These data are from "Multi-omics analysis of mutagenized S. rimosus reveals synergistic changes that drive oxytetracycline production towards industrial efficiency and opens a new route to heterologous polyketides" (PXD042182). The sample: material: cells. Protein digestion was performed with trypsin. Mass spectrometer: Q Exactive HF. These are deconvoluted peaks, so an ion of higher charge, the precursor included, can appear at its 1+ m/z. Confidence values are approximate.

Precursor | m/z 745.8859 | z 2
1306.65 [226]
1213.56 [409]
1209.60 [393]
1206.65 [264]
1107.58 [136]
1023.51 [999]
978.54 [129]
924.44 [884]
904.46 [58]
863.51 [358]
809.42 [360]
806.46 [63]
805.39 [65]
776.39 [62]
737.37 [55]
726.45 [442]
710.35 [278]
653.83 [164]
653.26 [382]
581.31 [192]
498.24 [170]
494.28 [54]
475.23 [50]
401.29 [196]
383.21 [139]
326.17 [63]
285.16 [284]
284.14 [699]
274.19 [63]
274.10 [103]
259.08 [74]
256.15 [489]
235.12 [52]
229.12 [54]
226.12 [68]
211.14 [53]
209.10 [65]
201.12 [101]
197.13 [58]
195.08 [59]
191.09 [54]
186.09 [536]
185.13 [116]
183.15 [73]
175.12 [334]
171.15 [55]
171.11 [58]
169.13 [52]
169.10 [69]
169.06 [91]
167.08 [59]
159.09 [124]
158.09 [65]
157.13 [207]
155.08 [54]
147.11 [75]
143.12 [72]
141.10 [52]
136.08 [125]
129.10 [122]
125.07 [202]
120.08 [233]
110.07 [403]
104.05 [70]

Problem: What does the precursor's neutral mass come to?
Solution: The value is 1489.757 Da, the product of (m/z − 1.00728) and 2.

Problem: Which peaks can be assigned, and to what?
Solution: imm(Y) at 136.08, a2 at 157.13, y1-NH3 at 158.09, imm(W) at 159.09, y1 at 175.12, b2 at 185.13, int ESG at 274.10, int PWV at 383.21, y4 at 494.28, int PWVD at 498.24, y5 at 581.31, y11++ at 653.83, y6 at 710.35, p-NH3++ at 737.37, y7 at 809.42, y8 at 924.44, y9 at 1023.51, y10 at 1209.60, y11 at 1306.65

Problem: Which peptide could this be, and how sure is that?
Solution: ALPWVDVESGVYR
Assignment confidence: confident
Also possible: none close

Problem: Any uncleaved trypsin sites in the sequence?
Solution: No, none.

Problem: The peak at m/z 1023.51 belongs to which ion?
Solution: mz=1023.51; ion=y9; description=the last 9 residues (VDVESGVYR), charge 1+

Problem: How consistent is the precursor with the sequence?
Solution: The theoretical m/z is 745.8855, which gives an error of +0.5 ppm.

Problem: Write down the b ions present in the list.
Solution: b2.